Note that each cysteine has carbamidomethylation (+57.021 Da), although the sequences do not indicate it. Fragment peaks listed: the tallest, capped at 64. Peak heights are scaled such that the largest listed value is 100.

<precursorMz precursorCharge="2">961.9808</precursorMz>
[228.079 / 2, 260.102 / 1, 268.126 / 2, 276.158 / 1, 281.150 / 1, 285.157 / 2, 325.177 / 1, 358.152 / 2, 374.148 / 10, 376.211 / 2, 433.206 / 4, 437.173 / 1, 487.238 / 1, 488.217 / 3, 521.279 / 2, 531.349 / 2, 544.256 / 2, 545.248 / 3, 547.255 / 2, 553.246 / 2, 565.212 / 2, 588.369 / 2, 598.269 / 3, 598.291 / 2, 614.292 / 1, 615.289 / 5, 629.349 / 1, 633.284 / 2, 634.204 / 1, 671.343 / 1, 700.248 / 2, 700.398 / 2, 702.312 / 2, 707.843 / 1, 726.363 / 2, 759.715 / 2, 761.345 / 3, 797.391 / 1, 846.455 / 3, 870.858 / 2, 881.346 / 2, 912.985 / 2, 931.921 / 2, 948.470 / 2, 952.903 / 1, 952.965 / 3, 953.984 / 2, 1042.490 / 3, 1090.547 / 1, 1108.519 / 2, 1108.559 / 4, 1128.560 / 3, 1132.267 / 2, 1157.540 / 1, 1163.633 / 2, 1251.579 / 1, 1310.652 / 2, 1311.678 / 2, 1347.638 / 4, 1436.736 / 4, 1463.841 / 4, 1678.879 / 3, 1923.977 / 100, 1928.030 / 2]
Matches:
1) NMQIGASLFDEEGATIVK (almost certain, 99%)
Modifications: none
Formula: C83H135N21O29S
Share of listed intensity explained: 20%
Cleavages seen: 9 of 17
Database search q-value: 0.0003
Neutral mass: 1921.947 Da
Residues the ladder does not order: N1-Q3, F9-D10, A14-K18
Interpreted peaks:
b2-H2O: 228.08
b3: 374.15
b4: 487.24
y5: 531.35
b5: 544.26
y6: 588.37
b6-NH3: 598.27
b6: 615.29
y7-NH3: 700.40
b7: 702.31
b8-H2O: 797.39
y8: 846.46
prec-H2O²⁺: 952.97
y10-H2O: 1090.55
y10: 1108.56
y14: 1436.74

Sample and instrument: This one is from Mus musculus. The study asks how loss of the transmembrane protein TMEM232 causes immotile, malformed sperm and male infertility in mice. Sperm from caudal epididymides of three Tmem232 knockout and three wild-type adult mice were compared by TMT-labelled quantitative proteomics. Sample conditions: material: sperm from caudal epididymis; time: 8 weeks old; multiplexed genotypes: Tmem232 knockout and wild type. The protease here was trypsin. The instrument used was timsTOF Pro. The software merged each recognised isotope cluster into one peak at charge 1.